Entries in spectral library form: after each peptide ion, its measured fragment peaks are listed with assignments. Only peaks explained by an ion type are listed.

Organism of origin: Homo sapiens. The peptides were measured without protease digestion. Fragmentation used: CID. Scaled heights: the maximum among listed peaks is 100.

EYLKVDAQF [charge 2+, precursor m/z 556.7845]
166.086 17 y1
200.103 3 internal AQ
242.186 2 internal LK
265.118 2 a2
275.102 2 b2-H2O
276.134 5 y2-H2O
277.118 6 y2-NH3
293.113 3 b2
294.144 10 y2
315.130 3 internal DAQ
348.155 5 y3-NH3
365.181 11 y3
388.186 14 b3-H2O
406.197 2 b3
414.198 7 internal VDAQ
463.182 7 y4-NH3
465.239 14 b8-H2O^2
474.245 11 b8^2
480.208 13 y4
516.281 27 b4-H2O
534.291 2 b4
561.265 2 y5-H2O
562.250 10 y5-NH3
579.277 26 y5
615.349 26 b5-H2O
633.362 2 b5
689.362 2 y6-H2O
690.345 6 y6-NH3
707.372 23 y6
730.376 24 b6-H2O
748.387 3 b6
801.414 21 b7-H2O
819.431 4 b7
820.457 10 y7
929.472 100 b8-H2O
947.482 19 b8
ID confidence: high

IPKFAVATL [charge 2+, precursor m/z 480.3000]
173.092 7 internal AT
211.144 9 b2
233.149 34 y2
235.144 6 b4-NH3^2
286.175 12 y3-H2O
304.186 9 y3
339.239 7 b3
366.225 4 y7-H2O^2
385.242 6 y4-H2O
405.747 65 b8-H2O^2
414.752 69 b8^2
423.757 100 y8^2
543.328 6 internal PKFAV
557.344 13 b5
621.362 6 y6
656.412 46 b6
727.449 60 b7
731.441 8 y7-H2O
749.454 26 y7
828.498 39 b8
846.508 37 y8
ID confidence: high

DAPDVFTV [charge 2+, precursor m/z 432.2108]
159.076 10 a2
187.071 17 b2
201.123 1 y2-H2O
219.134 20 y2
249.123 3 internal FT
348.192 2 y3-H2O
366.202 73 y3
470.223 1 a5
480.210 2 b5-H2O
498.219 100 b5
627.278 1 b6-H2O
645.287 32 b6
659.339 35 y6-H2O
677.349 11 y6
728.323 4 b7-H2O
746.335 23 b7
ID confidence: high